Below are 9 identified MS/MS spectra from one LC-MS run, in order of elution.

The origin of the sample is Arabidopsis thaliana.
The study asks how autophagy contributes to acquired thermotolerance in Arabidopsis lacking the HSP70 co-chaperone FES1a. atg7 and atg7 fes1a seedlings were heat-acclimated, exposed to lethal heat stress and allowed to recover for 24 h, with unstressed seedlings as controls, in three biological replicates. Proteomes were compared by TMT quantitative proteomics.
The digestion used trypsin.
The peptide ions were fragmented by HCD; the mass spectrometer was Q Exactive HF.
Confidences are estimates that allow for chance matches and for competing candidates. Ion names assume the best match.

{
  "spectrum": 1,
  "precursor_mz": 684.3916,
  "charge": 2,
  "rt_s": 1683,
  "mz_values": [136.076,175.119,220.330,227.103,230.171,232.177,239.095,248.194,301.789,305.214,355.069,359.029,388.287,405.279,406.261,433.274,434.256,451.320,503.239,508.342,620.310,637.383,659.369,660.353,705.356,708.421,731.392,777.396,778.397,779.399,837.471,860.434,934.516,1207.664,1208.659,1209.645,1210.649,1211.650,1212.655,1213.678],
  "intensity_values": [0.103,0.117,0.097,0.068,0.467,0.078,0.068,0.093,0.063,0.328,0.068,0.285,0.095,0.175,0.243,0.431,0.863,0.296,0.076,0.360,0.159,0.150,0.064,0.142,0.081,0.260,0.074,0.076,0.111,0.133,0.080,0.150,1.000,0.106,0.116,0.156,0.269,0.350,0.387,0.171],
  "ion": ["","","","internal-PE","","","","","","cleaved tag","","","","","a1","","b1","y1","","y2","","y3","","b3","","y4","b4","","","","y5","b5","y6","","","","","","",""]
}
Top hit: [+304.2071]-Q[+0.9840]PEAEGK[+304.2071]
Assignment confidence: probable
Next best: none
Theoretical neutral mass: 1366.7589 Da
Mass error: +7.1 ppm

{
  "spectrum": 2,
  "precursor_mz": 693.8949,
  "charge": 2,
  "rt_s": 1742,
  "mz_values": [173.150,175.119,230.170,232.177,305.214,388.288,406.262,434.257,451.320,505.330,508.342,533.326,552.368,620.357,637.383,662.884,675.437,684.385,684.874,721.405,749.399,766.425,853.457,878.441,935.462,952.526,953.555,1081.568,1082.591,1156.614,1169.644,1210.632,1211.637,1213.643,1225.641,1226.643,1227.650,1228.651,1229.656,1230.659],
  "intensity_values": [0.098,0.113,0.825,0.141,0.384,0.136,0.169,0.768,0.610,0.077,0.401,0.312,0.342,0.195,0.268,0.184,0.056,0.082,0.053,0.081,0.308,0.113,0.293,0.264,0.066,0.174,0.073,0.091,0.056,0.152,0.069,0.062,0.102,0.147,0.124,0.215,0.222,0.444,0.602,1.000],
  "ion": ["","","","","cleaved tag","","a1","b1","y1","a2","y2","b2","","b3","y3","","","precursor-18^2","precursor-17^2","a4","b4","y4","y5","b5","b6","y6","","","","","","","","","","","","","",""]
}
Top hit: [+304.2071]-EVSEEGK[+304.2071] selected as M+1
Assignment confidence: secure
Next best: none
Theoretical neutral mass: 1384.7695 Da

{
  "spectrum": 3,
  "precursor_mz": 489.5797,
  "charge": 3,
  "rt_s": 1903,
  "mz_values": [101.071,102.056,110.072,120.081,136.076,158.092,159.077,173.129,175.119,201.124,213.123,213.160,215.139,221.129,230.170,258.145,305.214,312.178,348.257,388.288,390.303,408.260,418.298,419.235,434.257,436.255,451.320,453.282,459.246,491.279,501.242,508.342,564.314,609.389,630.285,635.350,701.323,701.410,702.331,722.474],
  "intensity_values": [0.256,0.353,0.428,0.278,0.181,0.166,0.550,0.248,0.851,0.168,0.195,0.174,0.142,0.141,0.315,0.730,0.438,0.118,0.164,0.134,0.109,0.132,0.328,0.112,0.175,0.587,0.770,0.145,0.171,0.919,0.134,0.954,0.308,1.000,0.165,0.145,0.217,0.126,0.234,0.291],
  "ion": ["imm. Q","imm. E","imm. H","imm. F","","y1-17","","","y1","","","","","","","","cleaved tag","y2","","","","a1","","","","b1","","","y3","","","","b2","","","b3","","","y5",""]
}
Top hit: [+304.2071]-MQAENEFHR selected as M+1
Assignment confidence: secure
Next best: none
Theoretical neutral mass: 1464.7104 Da

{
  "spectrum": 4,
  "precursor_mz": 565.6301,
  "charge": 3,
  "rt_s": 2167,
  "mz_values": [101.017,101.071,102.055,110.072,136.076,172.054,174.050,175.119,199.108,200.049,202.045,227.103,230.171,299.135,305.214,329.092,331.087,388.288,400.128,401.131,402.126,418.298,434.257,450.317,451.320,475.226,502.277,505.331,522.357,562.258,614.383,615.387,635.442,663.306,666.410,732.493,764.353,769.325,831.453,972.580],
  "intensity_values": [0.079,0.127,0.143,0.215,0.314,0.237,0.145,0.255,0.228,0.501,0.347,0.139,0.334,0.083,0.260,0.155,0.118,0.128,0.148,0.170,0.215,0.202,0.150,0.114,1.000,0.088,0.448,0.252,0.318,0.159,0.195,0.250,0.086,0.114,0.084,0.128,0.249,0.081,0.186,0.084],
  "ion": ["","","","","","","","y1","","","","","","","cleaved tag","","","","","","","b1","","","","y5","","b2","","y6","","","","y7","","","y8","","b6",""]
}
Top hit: [+304.2071]-ISPGDGVTTSGAGDR selected as M+1
Assignment confidence: secure
Next best: none
Theoretical neutral mass: 1692.8603 Da

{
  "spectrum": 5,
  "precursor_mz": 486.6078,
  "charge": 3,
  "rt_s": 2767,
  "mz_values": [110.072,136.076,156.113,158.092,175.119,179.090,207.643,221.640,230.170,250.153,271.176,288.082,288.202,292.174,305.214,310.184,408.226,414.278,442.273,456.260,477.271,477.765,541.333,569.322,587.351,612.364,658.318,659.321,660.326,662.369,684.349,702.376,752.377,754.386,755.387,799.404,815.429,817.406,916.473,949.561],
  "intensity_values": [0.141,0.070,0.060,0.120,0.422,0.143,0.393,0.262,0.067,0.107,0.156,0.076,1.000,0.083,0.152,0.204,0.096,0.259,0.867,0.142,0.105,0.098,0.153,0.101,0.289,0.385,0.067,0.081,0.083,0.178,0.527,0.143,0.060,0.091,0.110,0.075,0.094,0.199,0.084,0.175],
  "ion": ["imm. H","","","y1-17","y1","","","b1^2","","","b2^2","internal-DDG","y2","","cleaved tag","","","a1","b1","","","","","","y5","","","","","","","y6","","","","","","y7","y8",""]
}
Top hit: [+304.2071]-HVVDDGLELR selected as M+1
Assignment confidence: secure
Next best: none
Theoretical neutral mass: 1455.8006 Da

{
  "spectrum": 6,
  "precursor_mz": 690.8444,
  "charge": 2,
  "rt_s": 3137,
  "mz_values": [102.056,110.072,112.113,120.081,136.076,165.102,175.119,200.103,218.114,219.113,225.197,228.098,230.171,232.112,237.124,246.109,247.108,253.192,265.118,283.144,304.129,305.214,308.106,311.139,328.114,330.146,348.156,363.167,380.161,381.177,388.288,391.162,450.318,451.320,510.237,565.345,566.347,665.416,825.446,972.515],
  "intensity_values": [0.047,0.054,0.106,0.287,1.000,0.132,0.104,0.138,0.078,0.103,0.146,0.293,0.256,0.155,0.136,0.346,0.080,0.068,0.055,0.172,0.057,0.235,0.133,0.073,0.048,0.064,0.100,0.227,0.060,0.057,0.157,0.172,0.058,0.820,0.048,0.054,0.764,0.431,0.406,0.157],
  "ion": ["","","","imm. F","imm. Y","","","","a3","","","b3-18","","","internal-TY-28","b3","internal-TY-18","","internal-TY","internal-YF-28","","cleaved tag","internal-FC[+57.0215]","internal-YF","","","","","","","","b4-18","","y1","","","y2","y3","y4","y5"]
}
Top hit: SGTYFC[+57.0215]VDK[+304.2071]
Assignment confidence: secure
Next best: none
Theoretical neutral mass: 1379.6716 Da
Mass error: +1.9 ppm

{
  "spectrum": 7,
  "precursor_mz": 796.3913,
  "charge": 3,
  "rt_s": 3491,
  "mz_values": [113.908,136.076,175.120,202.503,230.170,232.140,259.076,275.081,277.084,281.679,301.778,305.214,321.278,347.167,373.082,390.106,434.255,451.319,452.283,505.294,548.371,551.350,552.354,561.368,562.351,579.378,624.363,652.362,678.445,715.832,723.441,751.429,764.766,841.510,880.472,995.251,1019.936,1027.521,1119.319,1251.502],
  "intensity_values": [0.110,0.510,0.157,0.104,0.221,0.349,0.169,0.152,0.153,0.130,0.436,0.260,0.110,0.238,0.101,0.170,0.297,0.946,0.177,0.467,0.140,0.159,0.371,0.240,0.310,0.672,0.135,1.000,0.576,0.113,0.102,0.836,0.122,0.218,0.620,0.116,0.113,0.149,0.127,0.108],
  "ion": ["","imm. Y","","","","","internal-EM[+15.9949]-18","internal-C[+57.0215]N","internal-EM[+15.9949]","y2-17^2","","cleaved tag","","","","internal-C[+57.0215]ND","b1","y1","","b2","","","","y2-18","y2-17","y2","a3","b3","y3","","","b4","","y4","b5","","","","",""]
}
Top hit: [+304.2071]-EAFVEM[+15.9949]C[+57.0215]NDEYVQK[+304.2071] selected as M+1
Assignment confidence: secure
Next best: none
Theoretical neutral mass: 2385.1478 Da

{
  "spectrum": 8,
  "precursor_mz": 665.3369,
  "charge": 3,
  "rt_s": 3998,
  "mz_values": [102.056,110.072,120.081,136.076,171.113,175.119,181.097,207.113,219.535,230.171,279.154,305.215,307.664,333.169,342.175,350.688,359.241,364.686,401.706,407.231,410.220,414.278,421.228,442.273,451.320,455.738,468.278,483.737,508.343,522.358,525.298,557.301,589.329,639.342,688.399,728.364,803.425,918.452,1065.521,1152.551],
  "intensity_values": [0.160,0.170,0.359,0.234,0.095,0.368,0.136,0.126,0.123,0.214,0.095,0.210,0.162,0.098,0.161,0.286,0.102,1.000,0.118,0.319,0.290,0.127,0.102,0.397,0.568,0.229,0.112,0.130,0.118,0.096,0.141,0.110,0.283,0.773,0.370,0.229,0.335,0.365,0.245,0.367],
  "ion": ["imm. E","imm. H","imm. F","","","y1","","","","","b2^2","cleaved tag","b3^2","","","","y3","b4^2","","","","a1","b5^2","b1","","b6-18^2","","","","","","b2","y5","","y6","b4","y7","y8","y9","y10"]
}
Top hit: [+304.2071]-HN[+0.9840]GNISFDDVTEIAR selected as M+1
Assignment confidence: probable
Next best: none
Theoretical neutral mass: 1991.9873 Da

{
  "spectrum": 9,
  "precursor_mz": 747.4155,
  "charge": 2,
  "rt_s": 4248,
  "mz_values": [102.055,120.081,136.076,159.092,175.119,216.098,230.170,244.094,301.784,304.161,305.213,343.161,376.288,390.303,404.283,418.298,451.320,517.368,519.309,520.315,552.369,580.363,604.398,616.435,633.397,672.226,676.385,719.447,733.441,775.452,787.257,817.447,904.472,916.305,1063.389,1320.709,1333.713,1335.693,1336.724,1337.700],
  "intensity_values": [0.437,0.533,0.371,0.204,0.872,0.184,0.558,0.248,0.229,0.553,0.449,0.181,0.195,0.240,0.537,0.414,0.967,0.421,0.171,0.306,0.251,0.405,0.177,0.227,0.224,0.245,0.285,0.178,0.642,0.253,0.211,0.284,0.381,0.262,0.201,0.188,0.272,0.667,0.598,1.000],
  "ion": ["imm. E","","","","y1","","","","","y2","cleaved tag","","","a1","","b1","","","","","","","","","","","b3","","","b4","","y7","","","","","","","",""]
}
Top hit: [+304.2071]-LEEVLATEER selected as M+1
Assignment confidence: secure
Next best: none
Theoretical neutral mass: 1491.8105 Da